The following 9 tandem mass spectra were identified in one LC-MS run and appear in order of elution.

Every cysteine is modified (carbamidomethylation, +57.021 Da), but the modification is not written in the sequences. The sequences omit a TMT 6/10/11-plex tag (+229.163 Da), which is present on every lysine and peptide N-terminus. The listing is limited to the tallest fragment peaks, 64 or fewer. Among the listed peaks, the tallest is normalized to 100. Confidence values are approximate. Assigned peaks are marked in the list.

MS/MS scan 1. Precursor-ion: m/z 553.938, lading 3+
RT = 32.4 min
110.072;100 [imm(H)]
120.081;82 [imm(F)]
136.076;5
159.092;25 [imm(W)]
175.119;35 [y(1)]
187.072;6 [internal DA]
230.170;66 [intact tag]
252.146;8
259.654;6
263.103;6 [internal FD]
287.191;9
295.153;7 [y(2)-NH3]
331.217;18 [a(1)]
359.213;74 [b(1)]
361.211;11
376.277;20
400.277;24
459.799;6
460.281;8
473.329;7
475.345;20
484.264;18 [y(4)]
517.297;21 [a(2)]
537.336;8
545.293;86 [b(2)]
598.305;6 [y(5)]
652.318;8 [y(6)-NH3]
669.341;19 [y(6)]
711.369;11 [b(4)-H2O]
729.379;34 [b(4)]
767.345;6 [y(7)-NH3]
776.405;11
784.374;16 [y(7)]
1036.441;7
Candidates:
#1 EWPSFDANTAHR [0.99]
Molecular formula: C71[13C]4H107N20[15N]O22
Monoisotopic mass: 1658.8004 Da
Bonds covered: 8 of 11
Protein: Uncharacterized protein si:ch211-14a17.10 isoform X1 (si:ch211-14a17.10, A0AC58HQF3)

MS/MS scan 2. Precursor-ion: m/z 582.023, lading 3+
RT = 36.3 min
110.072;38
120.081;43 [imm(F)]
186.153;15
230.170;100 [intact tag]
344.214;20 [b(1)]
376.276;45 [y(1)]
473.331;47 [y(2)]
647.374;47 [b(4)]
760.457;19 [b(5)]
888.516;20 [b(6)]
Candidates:
#1 NVGFIQLNRPK [0.99]
Molecular formula: C74[13C]8H136N20[15N]2O19
Monoisotopic mass: 1743.0561 Da
Bonds covered: 6 of 10
Protein: Enoyl-CoA hydratase, mitochondrial (echs1, Q7ZZ04)

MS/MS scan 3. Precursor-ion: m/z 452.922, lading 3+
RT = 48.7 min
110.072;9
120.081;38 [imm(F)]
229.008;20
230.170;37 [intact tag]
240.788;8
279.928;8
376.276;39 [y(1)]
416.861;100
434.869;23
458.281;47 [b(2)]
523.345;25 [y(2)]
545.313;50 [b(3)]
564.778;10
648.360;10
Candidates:
#1 IDSMSAFK [0.98]
Molecular formula: C55[13C]8H103N11[15N]2O17S
Monoisotopic mass: 1355.7525 Da
Bonds covered: 4 of 7
Protein: Collagen alpha-2(VI) chain (col6a2, A0A8M9PVL2)

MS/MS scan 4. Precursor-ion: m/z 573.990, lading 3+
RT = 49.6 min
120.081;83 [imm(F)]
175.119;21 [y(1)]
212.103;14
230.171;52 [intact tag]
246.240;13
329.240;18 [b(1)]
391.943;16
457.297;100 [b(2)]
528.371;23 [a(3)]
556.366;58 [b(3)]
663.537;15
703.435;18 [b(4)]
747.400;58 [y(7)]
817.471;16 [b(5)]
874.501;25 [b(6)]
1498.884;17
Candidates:
#1 VQVFNGVGTAELTR [0.99]
Molecular formula: C73[13C]4H127N20[15N]O23
Monoisotopic mass: 1718.9518 Da
Bonds covered: 8 of 13
Protein: Complement C3a, tandem duplicate 3 (c3a.3, F1QX13)

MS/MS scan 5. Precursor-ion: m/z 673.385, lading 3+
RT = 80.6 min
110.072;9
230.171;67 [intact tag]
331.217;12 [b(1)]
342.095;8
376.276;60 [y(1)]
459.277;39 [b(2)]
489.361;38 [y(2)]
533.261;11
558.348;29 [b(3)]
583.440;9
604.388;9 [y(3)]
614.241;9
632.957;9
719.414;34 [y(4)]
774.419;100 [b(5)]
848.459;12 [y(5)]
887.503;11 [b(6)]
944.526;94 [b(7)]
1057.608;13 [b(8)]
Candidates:
#1 TQVTDLGLIEDDLK [0.99]
Molecular formula: C83[13C]8H154N18[15N]2O30
Monoisotopic mass: 2017.1349 Da
Bonds covered: 12 of 13
Protein: Retinol dehydrogenase 1 (rdh1, A0A286Y8B5)

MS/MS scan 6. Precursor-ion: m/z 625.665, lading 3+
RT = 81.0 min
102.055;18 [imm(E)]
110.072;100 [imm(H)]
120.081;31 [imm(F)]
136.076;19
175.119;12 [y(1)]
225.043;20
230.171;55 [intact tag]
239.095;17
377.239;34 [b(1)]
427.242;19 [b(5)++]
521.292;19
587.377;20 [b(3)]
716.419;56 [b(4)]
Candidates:
#1 FPLEHAVQAFETTR [0.90]
Molecular formula: C83[13C]4H132N21[15N]O24
Monoisotopic mass: 1873.9889 Da
Bonds covered: 5 of 13
Protein: Sorbitol dehydrogenase (sord, F1Q713)

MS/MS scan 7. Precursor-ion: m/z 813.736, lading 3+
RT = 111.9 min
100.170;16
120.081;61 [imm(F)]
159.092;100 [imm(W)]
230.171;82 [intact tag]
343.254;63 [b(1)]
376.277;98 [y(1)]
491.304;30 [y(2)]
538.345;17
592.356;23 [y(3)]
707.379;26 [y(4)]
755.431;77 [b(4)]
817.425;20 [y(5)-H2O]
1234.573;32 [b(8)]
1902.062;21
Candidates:
#1 LPWEFCDGWLAQDTDK [0.90]
Molecular formula: C106[13C]8H165N23[15N]2O32S
Monoisotopic mass: 2438.1982 Da
Bonds covered: 7 of 15
Protein: Uncharacterized protein isoform X1 (si:dkey-4e7.3, A0A8M2BES5)

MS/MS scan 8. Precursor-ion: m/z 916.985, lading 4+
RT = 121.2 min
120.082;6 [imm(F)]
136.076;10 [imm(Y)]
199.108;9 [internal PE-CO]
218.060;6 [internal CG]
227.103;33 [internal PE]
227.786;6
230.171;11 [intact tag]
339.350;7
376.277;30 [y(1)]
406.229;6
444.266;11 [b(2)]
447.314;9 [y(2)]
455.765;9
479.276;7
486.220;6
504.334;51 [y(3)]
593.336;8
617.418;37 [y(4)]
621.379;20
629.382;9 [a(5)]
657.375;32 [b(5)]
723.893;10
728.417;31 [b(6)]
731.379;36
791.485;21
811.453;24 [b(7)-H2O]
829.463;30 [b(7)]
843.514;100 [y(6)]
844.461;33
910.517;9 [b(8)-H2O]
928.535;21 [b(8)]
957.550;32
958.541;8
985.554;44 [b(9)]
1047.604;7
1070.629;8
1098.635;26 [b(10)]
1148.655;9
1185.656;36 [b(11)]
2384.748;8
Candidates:
#1 VDGGVATVGISNFAQEALGDVVYCGLPEIGAK [0.90]
Molecular formula: C157[13C]8H264N38[15N]2O51S
Monoisotopic mass: 3663.9224 Da
Bonds covered: 13 of 31
Protein: Glycine cleavage system H protein (gcsha, Q5BJB5)
Looks chimeric with: DLSADIILDMATLTGAQGISTGK, 3+, precursor 917.17. Ions: y(4) 621.38; b(5) 731.38; y(6) 791.49; b(6) 844.46; b(7) 957.55; y(9) 1047.60; b(8) 1070.63; y(10) 1148.66

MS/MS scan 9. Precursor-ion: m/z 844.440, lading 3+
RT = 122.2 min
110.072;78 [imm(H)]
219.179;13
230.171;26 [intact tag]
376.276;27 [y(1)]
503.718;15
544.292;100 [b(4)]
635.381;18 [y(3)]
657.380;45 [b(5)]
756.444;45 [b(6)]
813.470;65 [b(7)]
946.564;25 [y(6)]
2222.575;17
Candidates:
#1 AGADIVGVNCHFDPLTCVK [0.90]
Molecular formula: C105[13C]8H181N27[15N]2O32S2
Monoisotopic mass: 2530.3078 Da
Bonds covered: 7 of 18
Protein: Betaine--homocysteine S-methyltransferase 1 (bhmt, Q32LQ4)

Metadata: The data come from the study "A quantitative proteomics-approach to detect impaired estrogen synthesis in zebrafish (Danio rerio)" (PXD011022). The sample under study is from Danio rerio. Conditions of this sample: material: liver; time: 21 days exposure. The peptides result from digestion with trypsin. Run on Q Exactive.